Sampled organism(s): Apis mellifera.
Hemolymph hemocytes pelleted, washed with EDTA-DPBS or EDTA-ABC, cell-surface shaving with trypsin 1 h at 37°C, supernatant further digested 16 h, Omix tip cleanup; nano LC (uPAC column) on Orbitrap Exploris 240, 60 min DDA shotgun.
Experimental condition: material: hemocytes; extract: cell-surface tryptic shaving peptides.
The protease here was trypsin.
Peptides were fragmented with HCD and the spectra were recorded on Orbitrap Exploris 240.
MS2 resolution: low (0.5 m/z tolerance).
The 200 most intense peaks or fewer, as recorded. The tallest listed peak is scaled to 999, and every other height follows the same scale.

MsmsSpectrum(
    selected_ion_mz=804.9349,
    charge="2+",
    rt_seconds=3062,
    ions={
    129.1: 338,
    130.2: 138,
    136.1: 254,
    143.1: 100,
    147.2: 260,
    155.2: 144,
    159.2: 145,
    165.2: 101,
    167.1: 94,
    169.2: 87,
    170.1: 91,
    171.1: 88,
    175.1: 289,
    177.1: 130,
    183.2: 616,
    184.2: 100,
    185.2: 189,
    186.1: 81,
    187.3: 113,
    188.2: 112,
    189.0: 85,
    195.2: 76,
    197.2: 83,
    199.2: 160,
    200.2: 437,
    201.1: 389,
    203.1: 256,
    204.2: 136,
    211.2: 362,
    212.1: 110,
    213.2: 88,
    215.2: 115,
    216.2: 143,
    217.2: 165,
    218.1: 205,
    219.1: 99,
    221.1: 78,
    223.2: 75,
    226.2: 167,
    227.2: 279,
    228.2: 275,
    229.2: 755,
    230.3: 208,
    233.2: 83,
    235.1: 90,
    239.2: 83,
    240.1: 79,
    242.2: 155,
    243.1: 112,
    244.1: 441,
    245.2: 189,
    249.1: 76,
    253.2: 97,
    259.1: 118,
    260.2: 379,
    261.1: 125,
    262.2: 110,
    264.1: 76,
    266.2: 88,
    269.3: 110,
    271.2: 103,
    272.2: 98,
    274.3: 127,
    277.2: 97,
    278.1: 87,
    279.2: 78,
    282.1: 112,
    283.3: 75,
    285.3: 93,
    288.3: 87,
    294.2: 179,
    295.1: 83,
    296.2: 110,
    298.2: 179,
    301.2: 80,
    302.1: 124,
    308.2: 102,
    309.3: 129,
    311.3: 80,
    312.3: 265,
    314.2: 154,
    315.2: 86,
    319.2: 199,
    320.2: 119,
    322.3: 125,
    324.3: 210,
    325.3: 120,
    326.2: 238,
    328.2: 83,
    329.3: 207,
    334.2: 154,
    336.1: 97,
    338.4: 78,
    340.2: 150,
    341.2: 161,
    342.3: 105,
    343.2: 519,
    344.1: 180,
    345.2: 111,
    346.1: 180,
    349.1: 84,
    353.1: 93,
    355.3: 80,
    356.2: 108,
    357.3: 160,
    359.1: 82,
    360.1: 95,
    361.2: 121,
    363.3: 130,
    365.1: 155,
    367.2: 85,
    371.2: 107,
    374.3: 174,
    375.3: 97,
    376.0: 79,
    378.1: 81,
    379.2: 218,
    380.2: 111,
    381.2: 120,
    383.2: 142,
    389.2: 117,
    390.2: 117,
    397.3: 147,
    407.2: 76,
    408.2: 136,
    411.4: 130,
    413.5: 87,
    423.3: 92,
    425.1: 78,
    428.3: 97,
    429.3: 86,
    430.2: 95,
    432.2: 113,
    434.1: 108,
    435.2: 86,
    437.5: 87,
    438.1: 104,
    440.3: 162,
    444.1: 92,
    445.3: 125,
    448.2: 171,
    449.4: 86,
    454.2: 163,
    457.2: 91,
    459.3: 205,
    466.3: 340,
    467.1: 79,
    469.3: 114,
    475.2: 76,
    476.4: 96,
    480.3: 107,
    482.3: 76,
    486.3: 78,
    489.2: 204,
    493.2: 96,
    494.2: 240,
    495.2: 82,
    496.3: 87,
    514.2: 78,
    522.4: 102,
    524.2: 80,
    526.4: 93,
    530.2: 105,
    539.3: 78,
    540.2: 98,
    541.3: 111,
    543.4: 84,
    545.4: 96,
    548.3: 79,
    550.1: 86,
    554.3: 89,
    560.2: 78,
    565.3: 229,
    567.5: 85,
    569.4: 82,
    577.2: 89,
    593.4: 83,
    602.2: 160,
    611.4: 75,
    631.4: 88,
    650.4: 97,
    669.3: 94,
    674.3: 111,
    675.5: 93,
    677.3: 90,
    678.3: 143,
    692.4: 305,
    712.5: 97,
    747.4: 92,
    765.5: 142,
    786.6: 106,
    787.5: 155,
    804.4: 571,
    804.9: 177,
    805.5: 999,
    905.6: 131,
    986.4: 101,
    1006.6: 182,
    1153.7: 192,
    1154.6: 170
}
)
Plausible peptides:
- VENIFTNLIAEFAK (confidence 99%)
Mods: none
Formula: C75H117N17O22
Calculated mass: 1607.8559 Da
Share of listed intensity explained: 15%
Bond coverage: 10 of 13
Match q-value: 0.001
Protein: Esterase E4 (LOC410187, A0A7M7TF51)
Residues: 530-543
Observed mass: 1607.855 Da
Assignments: y1-H2O 129.1; y1 147.2; y2-H2O 200.2; b2-H2O 211.2; y2 218.1; b2 229.2; b3-NH3 326.2; b3 343.2; y4 494.2; y4 isotope 495.2; y5 565.3; y6 678.3; y8 905.6; y9 1006.6; y10 1153.7; y10 isotope 1154.6